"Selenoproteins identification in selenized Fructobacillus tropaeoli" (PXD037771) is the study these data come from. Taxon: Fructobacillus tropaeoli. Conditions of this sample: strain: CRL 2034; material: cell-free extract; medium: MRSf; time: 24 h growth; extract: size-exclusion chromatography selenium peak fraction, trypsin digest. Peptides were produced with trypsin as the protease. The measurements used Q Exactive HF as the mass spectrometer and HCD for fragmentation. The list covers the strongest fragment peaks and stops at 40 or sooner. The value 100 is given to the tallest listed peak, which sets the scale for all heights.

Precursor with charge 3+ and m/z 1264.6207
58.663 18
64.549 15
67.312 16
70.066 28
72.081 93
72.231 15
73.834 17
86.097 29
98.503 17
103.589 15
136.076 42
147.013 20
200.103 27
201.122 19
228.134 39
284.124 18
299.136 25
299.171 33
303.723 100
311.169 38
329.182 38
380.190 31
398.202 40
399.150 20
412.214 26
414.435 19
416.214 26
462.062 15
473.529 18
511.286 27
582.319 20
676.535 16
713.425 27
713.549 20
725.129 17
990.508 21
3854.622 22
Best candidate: GAVTSIQAVYVPADDYTDPAPATTFAHLDATTNLER [0.60]
Peak assignments:
b3	228.134
b4	329.182
b5	416.214
b10	990.508
b4-H2O	311.169
b5-H2O	398.202
b6-H2O	511.286
int. QA	200.103
int. VT	201.122
int. PAD	284.124
int. QAV	299.171
int. PADD	399.150
imm. P	70.066
imm. V	72.081
imm. L/I	86.097
imm. Y	136.076